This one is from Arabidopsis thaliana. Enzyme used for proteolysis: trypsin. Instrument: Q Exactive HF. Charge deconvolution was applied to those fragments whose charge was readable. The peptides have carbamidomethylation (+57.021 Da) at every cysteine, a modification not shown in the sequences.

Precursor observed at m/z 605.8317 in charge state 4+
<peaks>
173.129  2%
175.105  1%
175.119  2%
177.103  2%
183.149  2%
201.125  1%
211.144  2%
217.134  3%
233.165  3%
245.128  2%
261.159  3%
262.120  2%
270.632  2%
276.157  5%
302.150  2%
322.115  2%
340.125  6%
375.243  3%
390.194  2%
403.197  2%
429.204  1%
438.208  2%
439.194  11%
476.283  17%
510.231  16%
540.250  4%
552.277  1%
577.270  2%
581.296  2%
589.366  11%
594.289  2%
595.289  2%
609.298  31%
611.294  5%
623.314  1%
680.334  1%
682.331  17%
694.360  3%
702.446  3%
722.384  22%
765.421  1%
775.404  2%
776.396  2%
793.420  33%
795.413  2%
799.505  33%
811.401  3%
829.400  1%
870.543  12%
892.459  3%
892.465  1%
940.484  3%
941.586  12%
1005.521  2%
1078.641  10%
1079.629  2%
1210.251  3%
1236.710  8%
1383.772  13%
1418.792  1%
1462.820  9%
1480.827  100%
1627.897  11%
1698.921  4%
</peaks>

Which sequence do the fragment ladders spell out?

The precursor at m/z 605.8317 with charge 4+ has a neutral mass of 2419.298 Da.

Stepping through the y ions from the C-terminus, beginning from water plus a proton (19.018):
y1 175.119: +156.101 = R
y? 476.283: +301.164 = a stretch of undetermined residues
y? 589.366: +113.083 = L/I
y? 702.446: +113.080 = L/I
y? 799.505: +97.059 = P
y? 870.543: +71.038 = A
y? 941.586: +71.043 = A
y? 1078.641: +137.055 = H
y? 1236.710: +158.069 = maybe A + S, or G + T; order not shown
y? 1383.772: +147.062 = F
y? 1480.827: +97.055 = P
y? 1627.897: +147.070 = F
y? 1698.921: +71.024 = A
Intact peptide (MH+) less the final y ion: 721.38 = a stretch of undetermined residues

Reading the b ions from the N-terminus, with a proton (1.007) as the start:
b? 340.125: +339.118 = a stretch of undetermined residues
b? 439.194: +99.069 = V
b? 510.231: +71.037 = A
b? 609.298: +99.067 = V
b? 722.384: +113.086 = L/I
b? 793.420: +71.036 = A
b? 940.484: +147.064 = F

Putting the steps together: {339.118}VAVLAFPF{158.069}HAAPLL{301.164}R. This is not a full sequence. Read L as L or I.

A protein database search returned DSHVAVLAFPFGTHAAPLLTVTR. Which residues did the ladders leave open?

DSH weighs 339.118, for the gap of 339.118.
GT weighs 158.069, for the gap of 158.069.
TVT weighs 301.164, for the gap of 301.164.
Total: 2419.301 Da calculated, 2419.298 Da from the precursor.

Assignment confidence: secure, 99%
Peaks accounted for: 175.119: y1, 476.283: y4, 589.366: y5, 702.446: y6, 799.505: y7, 870.543: y8, 941.586: y9, 1078.641: y10, 1236.710: y12, 1383.772: y13, 1480.827: y14, 1627.897: y15, 1698.921: y16, 340.125: b3, 439.194: b4, 510.231: b5, 609.298: b6, 722.384: b7, 793.420: b8, 940.484: b9, 1462.820: y14-H2O, 322.115: b3-H2O, 775.404: b8-H2O, 765.421: a8, 173.129: TV-CO internal, 183.149: PL-CO internal, 201.125: TV internal, 211.144: PL internal, 217.134: FP-CO internal, 245.128: FP internal, 302.150: PFG internal, 403.197: PFGT internal, 611.294: PFGTHA internal